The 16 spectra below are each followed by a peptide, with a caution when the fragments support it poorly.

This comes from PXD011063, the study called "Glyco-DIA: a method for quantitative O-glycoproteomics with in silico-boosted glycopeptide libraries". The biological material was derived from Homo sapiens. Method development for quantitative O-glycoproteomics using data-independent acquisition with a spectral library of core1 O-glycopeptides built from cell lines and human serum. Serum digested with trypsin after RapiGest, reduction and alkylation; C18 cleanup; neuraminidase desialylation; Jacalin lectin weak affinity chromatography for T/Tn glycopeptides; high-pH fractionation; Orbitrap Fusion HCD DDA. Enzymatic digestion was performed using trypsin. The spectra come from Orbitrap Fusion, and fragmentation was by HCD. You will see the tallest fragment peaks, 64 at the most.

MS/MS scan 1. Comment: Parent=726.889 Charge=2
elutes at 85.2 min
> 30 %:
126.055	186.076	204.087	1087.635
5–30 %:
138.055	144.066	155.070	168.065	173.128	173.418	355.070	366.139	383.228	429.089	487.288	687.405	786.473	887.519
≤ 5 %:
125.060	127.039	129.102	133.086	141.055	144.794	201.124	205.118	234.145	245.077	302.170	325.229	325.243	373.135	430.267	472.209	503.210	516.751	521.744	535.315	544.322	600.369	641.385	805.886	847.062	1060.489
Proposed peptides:
- SLTVSLGPVSK with O-linked sugar of composition HexNAc1Hex1 (+365.132 Da) (unlocalised): probable, 90%
Marked peaks:
y1-H2O+: 129.10
HexNAc fragment oxonium: 138.06
HexNAc fragment oxonium: 144.07
HexNAc-2H2O oxonium: 168.07
a2+: 173.13
HexNAc-H2O oxonium: 186.08
b2+: 201.12
HexNAc oxonium: 204.09
y2+: 234.15
b3+: 302.17
HexHexNAc oxonium: 366.14
b4-H2O+: 383.23
y4+: 430.27
y5+: 487.29
Y0++: 544.32
y6+: 600.37
y7+: 687.41
y8+: 786.47
y9+: 887.52
Y0+: 1087.64

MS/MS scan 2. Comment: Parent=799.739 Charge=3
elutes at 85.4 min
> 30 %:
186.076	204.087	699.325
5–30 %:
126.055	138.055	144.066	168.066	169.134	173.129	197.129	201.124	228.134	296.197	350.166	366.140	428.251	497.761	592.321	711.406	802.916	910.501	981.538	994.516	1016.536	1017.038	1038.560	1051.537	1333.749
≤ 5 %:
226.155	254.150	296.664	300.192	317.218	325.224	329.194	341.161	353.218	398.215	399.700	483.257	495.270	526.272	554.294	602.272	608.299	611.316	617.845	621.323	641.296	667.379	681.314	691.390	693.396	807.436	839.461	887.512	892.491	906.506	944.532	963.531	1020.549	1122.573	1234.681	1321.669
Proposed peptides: no reliable match

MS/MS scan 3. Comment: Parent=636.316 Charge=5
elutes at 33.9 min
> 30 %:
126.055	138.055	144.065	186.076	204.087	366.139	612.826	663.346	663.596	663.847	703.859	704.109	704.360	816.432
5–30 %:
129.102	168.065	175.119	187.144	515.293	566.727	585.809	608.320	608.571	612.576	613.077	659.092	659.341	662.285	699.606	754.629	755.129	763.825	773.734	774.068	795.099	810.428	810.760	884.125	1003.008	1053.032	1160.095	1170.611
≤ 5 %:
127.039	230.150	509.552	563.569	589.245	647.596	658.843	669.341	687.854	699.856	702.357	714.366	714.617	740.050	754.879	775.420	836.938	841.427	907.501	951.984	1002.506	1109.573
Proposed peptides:
- KTITTTEIM[Oxidation]NKPEETAKPKDR and O-linked sugar of composition HexNAc2Hex2 (+730.264 Da), position not fixed by the fragments: probable, 90%
Marked peaks:
HexNAc fragment oxonium: 138.06
HexNAc fragment oxonium: 144.07
HexNAc-2H2O oxonium: 168.07
y1+: 175.12
HexNAc-H2O oxonium: 186.08
HexNAc oxonium: 204.09
b2+: 230.15
HexHexNAc oxonium: 366.14
y4+: 515.29
y10++: 585.81
Y0++++: 612.58
Y0++++ 13C: 612.83
Y0++++ 13C2: 613.08
Y1++++: 663.35
Y1++++ 13C: 663.60
Y1++++ 13C2: 663.85
y18+++: 702.36
y19+++: 740.05
y20+++: 773.73
y20+++ 13C: 774.07
b7+: 775.42
Y0+++: 816.43
y14++: 836.94
Y1+++: 884.13
y16++: 951.98
y17++: 1002.51
y17++ 13C: 1003.01
y18++: 1053.03
y19++: 1109.57
y20++: 1160.10
y10+: 1170.61

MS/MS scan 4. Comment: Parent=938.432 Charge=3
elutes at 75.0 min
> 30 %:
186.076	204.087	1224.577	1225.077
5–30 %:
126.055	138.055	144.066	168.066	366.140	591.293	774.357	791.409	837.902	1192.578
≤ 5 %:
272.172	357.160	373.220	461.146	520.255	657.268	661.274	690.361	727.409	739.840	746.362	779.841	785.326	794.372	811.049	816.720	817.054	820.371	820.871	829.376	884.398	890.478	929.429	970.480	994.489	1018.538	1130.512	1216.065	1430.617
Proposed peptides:
- RQEC[Carbamidomethyl]SIPVC[Carbamidomethyl]GQDQVTVAM[Oxidation]TPR with O-linked sugar of composition HexNAc1Hex1 (+365.132 Da) (unlocalised): probable, 90%
Marked peaks:
HexNAc fragment oxonium: 138.06
HexNAc fragment oxonium: 144.07
HexNAc-2H2O oxonium: 168.07
HexNAc-H2O oxonium: 186.08
HexNAc oxonium: 204.09
y2+: 272.17
PVC[Carbamidomethyl] internal: 357.16
HexHexNAc oxonium: 366.14
y3+: 373.22
C[Carbamidomethyl]GQD internal: 461.15
y4+: 520.26
y5+: 591.29
PVC[Carbamidomethyl]GQD internal: 657.27
b5+: 661.27
y6+: 690.36
y7-CH4SO+: 727.41
y13++: 739.84
a6+: 746.36
b6+: 774.36
b13++: 779.84
y7+: 791.41
Y0+++: 816.72
Y0+++ 13C: 817.05
b14-H2O++: 820.37
b14-H2O++ 13C: 820.87
b14++: 829.38
y15++: 837.90
y8+: 890.48
b16++: 929.43
b8+: 970.48
y9+: 1018.54
b9+: 1130.51
Y0++: 1224.58
Y0++ 13C: 1225.08
b12+: 1430.62

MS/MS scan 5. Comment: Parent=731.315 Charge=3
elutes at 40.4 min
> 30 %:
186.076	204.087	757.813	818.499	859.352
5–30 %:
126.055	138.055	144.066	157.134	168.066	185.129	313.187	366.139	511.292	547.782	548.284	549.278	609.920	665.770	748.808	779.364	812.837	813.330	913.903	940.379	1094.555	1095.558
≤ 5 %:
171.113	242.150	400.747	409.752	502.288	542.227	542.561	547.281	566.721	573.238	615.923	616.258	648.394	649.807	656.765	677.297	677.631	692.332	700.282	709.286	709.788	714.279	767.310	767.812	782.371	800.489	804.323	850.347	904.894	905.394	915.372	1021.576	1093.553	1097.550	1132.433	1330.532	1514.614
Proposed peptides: unassigned

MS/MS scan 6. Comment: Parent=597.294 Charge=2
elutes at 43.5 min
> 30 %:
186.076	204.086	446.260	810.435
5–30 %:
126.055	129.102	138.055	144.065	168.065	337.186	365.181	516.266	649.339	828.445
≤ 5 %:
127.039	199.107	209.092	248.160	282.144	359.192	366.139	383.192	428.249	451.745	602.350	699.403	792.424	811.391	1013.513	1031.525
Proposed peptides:
- EPGVPTTK + O-linked sugar of composition HexNAc1Hex1 (+365.132 Da) (site open): probable, 90%
Marked peaks:
y1-H2O+: 129.10
HexNAc fragment oxonium: 138.06
HexNAc fragment oxonium: 144.07
HexNAc-2H2O oxonium: 168.07
HexNAc-H2O oxonium: 186.08
a2+: 199.11
HexNAc oxonium: 204.09
b2-H2O+: 209.09
y2+: 248.16
b4-H2O+: 365.18
HexHexNAc oxonium: 366.14
b4+: 383.19
y4-H2O+: 428.25
y4+: 446.26
Y1++: 516.27
y6+: 602.35
y7+: 699.40
Y0+: 828.45
Y1+: 1031.53

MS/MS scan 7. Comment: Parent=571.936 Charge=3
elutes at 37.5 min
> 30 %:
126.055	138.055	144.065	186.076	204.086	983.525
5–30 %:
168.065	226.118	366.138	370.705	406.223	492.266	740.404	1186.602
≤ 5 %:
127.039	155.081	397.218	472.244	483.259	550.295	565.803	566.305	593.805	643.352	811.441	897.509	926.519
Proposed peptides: unidentified

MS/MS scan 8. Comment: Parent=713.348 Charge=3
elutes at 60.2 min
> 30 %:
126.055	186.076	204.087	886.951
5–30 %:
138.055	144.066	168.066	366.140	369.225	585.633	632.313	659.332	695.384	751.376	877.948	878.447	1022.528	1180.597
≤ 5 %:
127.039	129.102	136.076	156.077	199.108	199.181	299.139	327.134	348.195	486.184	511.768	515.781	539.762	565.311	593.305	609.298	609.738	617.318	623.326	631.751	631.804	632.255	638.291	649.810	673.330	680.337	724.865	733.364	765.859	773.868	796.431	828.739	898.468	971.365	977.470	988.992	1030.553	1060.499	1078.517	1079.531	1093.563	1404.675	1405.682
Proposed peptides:
- LLNDHSAPETPTQPPR and O-linked sugar of composition HexNAc1Hex1 (+365.132 Da), position not fixed by the fragments: probable, 90%
Marked peaks:
HexNAc fragment oxonium: 138.06
HexNAc fragment oxonium: 144.07
HexNAc-2H2O oxonium: 168.07
HexNAc-H2O oxonium: 186.08
TP internal: 199.11
a2+: 199.18
HexNAc oxonium: 204.09
y6++: 348.20
HexHexNAc oxonium: 366.14
y3+: 369.23
y9++: 511.77
b10++: 539.76
a5+: 565.31
b5+: 593.31
y12++: 659.33
b6+: 680.34
y6+: 695.38
b7-H2O+: 733.36
b7+: 751.38
y14++: 773.87
y7+: 796.43
Y0++: 886.95
b9+: 977.47
y9+: 1022.53
b10-H2O+: 1060.50
b10+: 1078.52
y10+: 1093.56
y11+: 1180.60
b13+: 1404.68
b13+ 13C: 1405.68

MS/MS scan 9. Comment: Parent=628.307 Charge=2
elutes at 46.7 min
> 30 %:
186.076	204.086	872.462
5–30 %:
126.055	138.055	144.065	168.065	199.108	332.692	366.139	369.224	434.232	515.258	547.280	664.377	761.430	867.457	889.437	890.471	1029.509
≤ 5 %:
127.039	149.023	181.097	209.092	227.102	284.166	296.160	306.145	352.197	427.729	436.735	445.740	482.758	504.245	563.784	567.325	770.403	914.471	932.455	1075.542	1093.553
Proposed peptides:
- EPPPT[Glycan:O-HexNAc1Hex1]PPR: probable, 90%
Marked peaks:
HexNAc fragment oxonium: 138.06
HexNAc fragment oxonium: 144.07
HexNAc-2H2O oxonium: 168.07
HexNAc-H2O oxonium: 186.08
a2+: 199.11
HexNAc oxonium: 204.09
b2-H2O+: 209.09
b2+: 227.10
y5++: 284.17
a3+: 296.16
b3-H2O+: 306.15
y6++: 332.69
y3-NH3+: 352.20
HexHexNAc oxonium: 366.14
y3+: 369.22
Y0++: 445.74
b5-H2O+: 504.25
Y1++: 547.28
y5+: 567.33
y6+: 664.38
y7+: 761.43
Y0+: 890.47
Y1+: 1093.55

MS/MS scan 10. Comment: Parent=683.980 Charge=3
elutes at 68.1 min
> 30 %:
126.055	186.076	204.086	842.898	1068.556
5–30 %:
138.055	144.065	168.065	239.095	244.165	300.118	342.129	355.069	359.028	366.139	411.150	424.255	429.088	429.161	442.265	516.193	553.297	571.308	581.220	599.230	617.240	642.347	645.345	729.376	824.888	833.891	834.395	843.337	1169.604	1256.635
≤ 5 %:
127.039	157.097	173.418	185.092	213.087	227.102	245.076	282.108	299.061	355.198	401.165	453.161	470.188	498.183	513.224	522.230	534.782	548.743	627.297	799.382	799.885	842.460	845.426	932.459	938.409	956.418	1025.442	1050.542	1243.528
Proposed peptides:
- SPDESTPELSAEPTPK, carrying O-linked sugar of composition HexNAc1Hex1 (+365.132 Da) at an undetermined site: probable, 90%
Marked peaks:
HexNAc fragment oxonium: 138.06
HexNAc fragment oxonium: 144.07
a2+: 157.10
HexNAc-2H2O oxonium: 168.07
b2+: 185.09
HexNAc-H2O oxonium: 186.08
HexNAc oxonium: 204.09
PD internal: 213.09
PE internal: 227.10
y2+: 244.17
DE internal: 245.08
b3-H2O+: 282.11
b3+: 300.12
PDE internal: 342.13
HexHexNAc oxonium: 366.14
a4+: 401.17
b4-H2O+: 411.15
y4-H2O+: 424.26
b4+: 429.16
y4+: 442.27
b5-H2O+: 498.18
b5+: 516.19
y10++: 534.78
y5-H2O+: 553.30
y5+: 571.31
b6-H2O+: 599.23
b6+: 617.24
PELSAE internal: 627.30
y6+: 642.35
y7+: 729.38
y15++: 799.38
y15++ 13C: 799.89
y8+: 842.46
Y0++: 842.90
b8+: 843.34
b9-H2O+: 938.41
b9+: 956.42
b10-H2O+: 1025.44
y10-H2O+: 1050.54
y10+: 1068.56
y11+: 1169.60
b12+: 1243.53
y12+: 1256.64

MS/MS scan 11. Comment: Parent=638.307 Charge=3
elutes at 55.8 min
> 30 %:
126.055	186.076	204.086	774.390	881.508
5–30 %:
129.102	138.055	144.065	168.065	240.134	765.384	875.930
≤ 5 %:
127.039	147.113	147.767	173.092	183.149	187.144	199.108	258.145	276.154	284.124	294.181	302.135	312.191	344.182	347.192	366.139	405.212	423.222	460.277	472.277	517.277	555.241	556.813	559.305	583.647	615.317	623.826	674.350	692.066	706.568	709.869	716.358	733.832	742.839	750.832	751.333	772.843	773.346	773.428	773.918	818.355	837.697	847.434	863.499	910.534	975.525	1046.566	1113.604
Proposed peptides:
- EAT[Glycan:O-HexNAc1Hex1]EAAKC[Carbamidomethyl]NLLAEK: probable, 90%
Marked peaks:
y1-H2O+: 129.10
HexNAc fragment oxonium: 138.06
HexNAc fragment oxonium: 144.07
y1+: 147.11
HexNAc-2H2O oxonium: 168.07
a2+: 173.09
HexNAc-H2O oxonium: 186.08
HexNAc oxonium: 204.09
y2-H2O+: 258.15
y2+: 276.15
b3-H2O+: 284.12
b3+: 302.14
y3+: 347.19
HexHexNAc oxonium: 366.14
y4+: 460.28
b6-H2O+: 555.24
y10++: 559.31
y11-NH3++: 615.32
y11++: 623.83
y12++: 674.35
y13++: 709.87
Y0++: 774.39
y7+: 847.43
Y1++: 875.93
y8+: 975.53
y9+: 1046.57

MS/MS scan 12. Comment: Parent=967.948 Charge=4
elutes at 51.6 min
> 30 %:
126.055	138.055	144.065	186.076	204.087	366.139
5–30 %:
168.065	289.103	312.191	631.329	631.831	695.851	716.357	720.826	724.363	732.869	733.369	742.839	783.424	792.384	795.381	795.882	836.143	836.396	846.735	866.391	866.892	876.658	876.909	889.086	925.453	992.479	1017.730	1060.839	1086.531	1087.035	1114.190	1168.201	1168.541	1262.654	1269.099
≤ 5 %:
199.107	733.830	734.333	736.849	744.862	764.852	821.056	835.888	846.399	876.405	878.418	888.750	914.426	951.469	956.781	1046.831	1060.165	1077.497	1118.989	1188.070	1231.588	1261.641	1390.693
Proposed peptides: unknown

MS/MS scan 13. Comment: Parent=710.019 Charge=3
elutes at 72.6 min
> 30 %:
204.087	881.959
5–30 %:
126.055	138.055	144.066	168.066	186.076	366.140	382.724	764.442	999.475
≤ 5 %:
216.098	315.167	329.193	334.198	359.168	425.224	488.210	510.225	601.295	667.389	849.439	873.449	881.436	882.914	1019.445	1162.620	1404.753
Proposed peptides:
- RSDEIPATEPPQLPGR with O-linked sugar of composition HexNAc1Hex1 (+365.132 Da) (unlocalised): probable, 90%
Marked peaks:
HexNAc fragment oxonium: 138.06
HexNAc fragment oxonium: 144.07
HexNAc-2H2O oxonium: 168.07
HexNAc-H2O oxonium: 186.08
HexNAc oxonium: 204.09
y3+: 329.19
y6++: 334.20
b3+: 359.17
HexHexNAc oxonium: 366.14
y7++: 382.72
b4+: 488.21
b5+: 601.30
y6+: 667.39
y7+: 764.44
Y0++: 881.96
b9+: 999.48
y11+: 1162.62
y13+: 1404.75

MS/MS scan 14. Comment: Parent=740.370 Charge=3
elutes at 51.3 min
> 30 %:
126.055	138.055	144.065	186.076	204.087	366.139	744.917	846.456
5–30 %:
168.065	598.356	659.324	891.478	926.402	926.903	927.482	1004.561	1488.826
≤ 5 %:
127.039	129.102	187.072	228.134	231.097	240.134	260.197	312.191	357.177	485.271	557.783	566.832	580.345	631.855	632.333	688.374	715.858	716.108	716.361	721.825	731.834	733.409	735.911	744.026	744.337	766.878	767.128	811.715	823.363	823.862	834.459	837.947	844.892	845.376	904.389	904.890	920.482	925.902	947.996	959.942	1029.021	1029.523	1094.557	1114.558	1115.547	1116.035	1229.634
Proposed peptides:
- LNEKLGTTAATELK, carrying O-linked sugar of composition HexNAc2Hex2 (+730.264 Da) at an undetermined site: probable, 90%
Marked peaks:
y1-H2O+: 129.10
HexNAc fragment oxonium: 138.06
HexNAc fragment oxonium: 144.07
HexNAc-2H2O oxonium: 168.07
HexNAc-H2O oxonium: 186.08
HexNAc oxonium: 204.09
b2+: 228.13
TE internal: 231.10
y2+: 260.20
b3+: 357.18
HexHexNAc oxonium: 366.14
b4+: 485.27
y11++: 566.83
b5-H2O+: 580.35
b5+: 598.36
y13++: 688.37
y7+: 733.41
Y0++: 744.92
y8+: 834.46
Y1++: 846.46
y9+: 891.48
y10+: 1004.56
b12+: 1229.63
Y0+: 1488.83

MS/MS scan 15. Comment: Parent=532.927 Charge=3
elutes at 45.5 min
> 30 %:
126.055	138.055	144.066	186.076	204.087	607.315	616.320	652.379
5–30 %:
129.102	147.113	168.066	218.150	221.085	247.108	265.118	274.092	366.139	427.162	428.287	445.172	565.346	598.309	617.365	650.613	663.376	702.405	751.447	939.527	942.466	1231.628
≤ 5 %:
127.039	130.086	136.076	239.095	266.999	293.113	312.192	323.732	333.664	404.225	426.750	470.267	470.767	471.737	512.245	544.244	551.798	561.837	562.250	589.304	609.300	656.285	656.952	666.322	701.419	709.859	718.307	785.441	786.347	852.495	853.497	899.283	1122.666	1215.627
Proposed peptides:
- EYSTVSHPIAK with O-linked sugar of composition HexNAc1Hex1 (+365.132 Da) (unlocalised): probable, 90%
Marked peaks:
y1-H2O+: 129.10
y1-NH3+: 130.09
imm. Y: 136.08
HexNAc fragment oxonium: 138.06
HexNAc fragment oxonium: 144.07
y1+: 147.11
HexNAc-2H2O oxonium: 168.07
HexNAc-H2O oxonium: 186.08
HexNAc oxonium: 204.09
y2+: 218.15
a2+: 265.12
b2+: 293.11
HexHexNAc oxonium: 366.14
y8++: 426.75
y4+: 428.29
y9++: 470.27
y9++ 13C: 470.77
y10++: 551.80
b5-H2O+: 562.25
y5+: 565.35
Y0++: 616.32
y6+: 652.38
y7+: 751.45
b7-H2O+: 786.35
y8+: 852.50
y9+: 939.53
Y0+: 1231.63

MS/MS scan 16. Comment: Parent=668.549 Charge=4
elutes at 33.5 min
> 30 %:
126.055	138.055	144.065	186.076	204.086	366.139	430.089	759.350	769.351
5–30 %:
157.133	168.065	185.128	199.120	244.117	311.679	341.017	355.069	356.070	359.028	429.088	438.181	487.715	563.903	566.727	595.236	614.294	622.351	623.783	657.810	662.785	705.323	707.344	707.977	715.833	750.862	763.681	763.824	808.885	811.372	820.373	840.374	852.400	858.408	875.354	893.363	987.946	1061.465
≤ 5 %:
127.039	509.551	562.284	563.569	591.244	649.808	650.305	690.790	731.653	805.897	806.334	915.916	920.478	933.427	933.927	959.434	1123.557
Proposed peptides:
- LAM[Oxidation]GSDSQSVSSSSTQDPHRGR plus O-linked sugar of composition HexNAc1Hex1 (+365.132 Da), site not determined: probable, 90%
Marked peaks:
HexNAc fragment oxonium: 138.06
HexNAc fragment oxonium: 144.07
a2+: 157.13
HexNAc-2H2O oxonium: 168.07
b2+: 185.13
HexNAc-H2O oxonium: 186.08
HexNAc oxonium: 204.09
y5++: 311.68
HexHexNAc oxonium: 366.14
b6+: 591.24
y11++: 614.29
y5+: 622.35
y12++: 657.81
y13++: 707.34
y20+++: 707.98
y21+++: 731.65
y14++: 750.86
Y0+++: 769.35
b8+: 806.33
y16++: 858.41
b9-H2O+: 875.35
b9+: 893.36
y17++: 915.92
y18++: 959.43
y19++: 987.95
y20++: 1061.47